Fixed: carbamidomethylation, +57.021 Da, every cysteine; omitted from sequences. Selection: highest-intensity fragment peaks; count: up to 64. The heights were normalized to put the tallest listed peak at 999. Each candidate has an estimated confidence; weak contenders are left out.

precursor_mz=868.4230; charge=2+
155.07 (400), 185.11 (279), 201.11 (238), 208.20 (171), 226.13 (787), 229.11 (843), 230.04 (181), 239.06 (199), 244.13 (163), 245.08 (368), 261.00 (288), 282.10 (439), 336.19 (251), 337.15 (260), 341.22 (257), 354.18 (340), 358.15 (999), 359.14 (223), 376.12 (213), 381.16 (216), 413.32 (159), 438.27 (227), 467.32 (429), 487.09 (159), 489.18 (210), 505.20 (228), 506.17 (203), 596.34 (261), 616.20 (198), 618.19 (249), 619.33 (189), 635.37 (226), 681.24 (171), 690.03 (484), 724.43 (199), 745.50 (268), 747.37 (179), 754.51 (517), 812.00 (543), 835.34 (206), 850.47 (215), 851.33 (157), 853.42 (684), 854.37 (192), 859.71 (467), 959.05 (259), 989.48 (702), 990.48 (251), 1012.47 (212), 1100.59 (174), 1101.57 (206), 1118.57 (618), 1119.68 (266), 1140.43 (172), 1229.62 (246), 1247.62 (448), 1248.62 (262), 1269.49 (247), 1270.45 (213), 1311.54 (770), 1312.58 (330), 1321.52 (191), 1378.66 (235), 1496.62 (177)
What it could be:
1. IDEMEEK[Label:13C(6)15N(2)]EQELQAK[Label:13C(6)15N(2)], near certain
Molecular formula: C59[13C]12H118N14[15N]4O29S
Error: -0.1 ppm
Share of listed intensity explained: 68%
Source protein: Sarcolemmal membrane-associated protein (SLMAP, Q14BN4)
Measured neutral mass: 1734.831 Da
Peak assignments:
y1 155.07
a2 201.11
y2-H2O 208.20
y2 226.13
b2 229.11
y3-H2O 336.19
y3-NH3 337.15
y3 354.18
b3 358.15
b3+i 359.14
y4 467.32
b4 489.18
y5 596.34
b5 618.19
b10^2 635.37
y11^2 690.03
y6 724.43
y12-H2O^2 745.50
b6 747.37
y12^2 754.51
y13^2 812.00
y7 853.42
y7+i 854.37
precursor-H2O^2 859.71
y8 989.48
y8+i 990.48
b8 1012.47
y9-H2O 1100.59
y9-NH3 1101.57
y9 1118.57
y9+i 1119.68
b9 1140.43
y10-H2O 1229.62
y10 1247.62
y10+i 1248.62
b10 1269.49
b10+i 1270.45
y11 1378.66

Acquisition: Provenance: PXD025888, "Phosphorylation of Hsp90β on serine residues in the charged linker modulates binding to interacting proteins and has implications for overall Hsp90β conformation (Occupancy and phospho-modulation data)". Sample species: Homo sapiens. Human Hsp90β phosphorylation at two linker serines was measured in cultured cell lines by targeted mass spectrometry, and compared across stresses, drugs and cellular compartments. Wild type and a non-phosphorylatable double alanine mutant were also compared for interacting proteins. The spectra were recorded on Orbitrap Fusion. Fragment masses are of low resolution, good to about 0.5 m/z.